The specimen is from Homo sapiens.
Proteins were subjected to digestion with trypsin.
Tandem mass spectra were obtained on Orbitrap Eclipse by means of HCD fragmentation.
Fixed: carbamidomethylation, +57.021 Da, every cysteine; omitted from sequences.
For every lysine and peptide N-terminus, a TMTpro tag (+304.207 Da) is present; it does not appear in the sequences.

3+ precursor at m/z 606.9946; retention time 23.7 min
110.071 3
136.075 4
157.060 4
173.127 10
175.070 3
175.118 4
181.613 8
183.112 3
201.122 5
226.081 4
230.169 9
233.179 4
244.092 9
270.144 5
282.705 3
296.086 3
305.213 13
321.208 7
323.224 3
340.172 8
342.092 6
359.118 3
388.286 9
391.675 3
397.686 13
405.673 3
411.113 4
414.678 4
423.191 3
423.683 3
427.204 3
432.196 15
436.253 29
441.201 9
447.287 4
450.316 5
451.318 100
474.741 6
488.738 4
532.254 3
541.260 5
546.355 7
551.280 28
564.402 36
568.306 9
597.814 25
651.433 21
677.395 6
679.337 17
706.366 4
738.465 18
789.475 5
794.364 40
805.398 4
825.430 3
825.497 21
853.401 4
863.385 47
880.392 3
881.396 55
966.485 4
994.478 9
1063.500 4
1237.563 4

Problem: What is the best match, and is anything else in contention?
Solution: MDQDSLSSSLK
ID confidence: 0.99

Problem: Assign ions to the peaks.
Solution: 157.060: int SS-H2O | 173.127: int SL-CO | 175.070: int SS | 183.112: int SL-H2O | 201.122: int SL | 244.092: int DQ | 282.705: y2^2 | 305.213: tag ion | 359.118: int DQD | 436.253: b1 | 451.318: y1 | 551.280: b2 | 564.402: y2 | 651.433: y3 | 679.337: b3 | 738.465: y4 | 794.364: b4 | 825.497: y5 | 853.401: a5 | 863.385: b5-H2O | 881.396: b5 | 966.485: a6 | 994.478: b6 | 1063.500: b7-H2O | 1237.563: b9-H2O

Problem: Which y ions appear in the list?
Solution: y1, y2, y3, y4 and y5.

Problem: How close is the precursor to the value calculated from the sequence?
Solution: -3.9 ppm, based on a calculated m/z of 606.9969.